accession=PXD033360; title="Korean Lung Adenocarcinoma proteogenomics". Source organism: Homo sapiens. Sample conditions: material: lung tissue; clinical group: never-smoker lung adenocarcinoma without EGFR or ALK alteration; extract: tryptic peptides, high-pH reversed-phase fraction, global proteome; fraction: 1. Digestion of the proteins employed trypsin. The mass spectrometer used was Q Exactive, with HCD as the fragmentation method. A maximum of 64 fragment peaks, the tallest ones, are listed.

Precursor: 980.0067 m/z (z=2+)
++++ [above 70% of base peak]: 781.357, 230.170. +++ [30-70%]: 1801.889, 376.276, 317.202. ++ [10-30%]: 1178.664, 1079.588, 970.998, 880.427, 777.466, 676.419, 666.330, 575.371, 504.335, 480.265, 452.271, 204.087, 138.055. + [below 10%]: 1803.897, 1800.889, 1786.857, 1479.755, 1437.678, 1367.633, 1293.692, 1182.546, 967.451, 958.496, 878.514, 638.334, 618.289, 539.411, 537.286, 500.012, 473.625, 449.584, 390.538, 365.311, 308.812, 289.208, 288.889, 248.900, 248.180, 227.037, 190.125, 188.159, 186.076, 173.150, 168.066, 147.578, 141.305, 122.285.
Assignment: (tmt)-SYGEDVSNTTTAQK(tmt)
Chance of being right: 0.99
Calculated mass: 1957.9998 Da; Precursor error: -0.5 ppm; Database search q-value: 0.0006; Source protein: Protein PML (PML, P29590); Protein positions: 463-476; Species: Homo sapiens; Neutral mass: 1957.999 Da
Peak annotations:
- whole tag, 230.170
- a1, 289.208
- b1, 317.202
- y1, 376.276
- a2, 452.271
- b2, 480.265
- y2, 504.335
- b3, 537.286
- y3, 575.371
- y10-H2O²⁺, 638.334
- b4, 666.330
- y4, 676.419
- y5, 777.466
- b5, 781.357
- y6, 878.514
- b6, 880.427
- b7, 967.451
- p-H2O²⁺, 970.998
- y8, 1079.588
- y9, 1178.664
- b9, 1182.546
- y10, 1293.692
- b12-H2O, 1437.678
- y12, 1479.755